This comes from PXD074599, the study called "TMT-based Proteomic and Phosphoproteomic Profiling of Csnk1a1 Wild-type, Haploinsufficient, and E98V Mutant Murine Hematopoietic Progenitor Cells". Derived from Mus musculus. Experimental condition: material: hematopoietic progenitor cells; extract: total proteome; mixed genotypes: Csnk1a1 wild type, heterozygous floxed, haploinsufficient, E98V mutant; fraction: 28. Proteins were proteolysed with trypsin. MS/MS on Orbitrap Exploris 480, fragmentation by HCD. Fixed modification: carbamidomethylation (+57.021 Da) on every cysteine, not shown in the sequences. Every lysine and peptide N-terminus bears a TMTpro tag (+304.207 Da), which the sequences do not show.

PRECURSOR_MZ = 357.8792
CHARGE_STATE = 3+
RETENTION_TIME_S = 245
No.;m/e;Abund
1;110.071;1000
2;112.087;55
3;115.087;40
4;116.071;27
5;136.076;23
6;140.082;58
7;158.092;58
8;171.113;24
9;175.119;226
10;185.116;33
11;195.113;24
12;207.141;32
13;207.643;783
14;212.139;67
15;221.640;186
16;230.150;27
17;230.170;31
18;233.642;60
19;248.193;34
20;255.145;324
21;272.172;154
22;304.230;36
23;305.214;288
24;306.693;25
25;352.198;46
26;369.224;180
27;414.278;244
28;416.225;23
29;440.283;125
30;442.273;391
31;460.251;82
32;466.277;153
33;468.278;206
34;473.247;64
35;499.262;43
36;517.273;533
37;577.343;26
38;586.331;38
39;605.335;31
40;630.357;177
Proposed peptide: HLGSTPR
How sure: 95%
Mods: only the fixed ones
Formula: C40[13C]7H79N13[15N]2O13
Precursor error: +0.0 ppm
Backbone bonds with an ion: 5 of 6
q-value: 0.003
Order not shown by the fragments: S4-T5
Marked peaks: 110.071 immonium H, 517.273 y5, 442.273 b1, 255.145 y2-17, 305.214 cleaved tag, 414.278 a1, 175.119 y1, 221.640 b1(2+), 630.357 y6, 272.172 y2, 460.251 y4, 158.092 y1-17, 112.087 immonium R-17, 499.262 y5-18, 306.693 b3(2+), 171.113 internal LG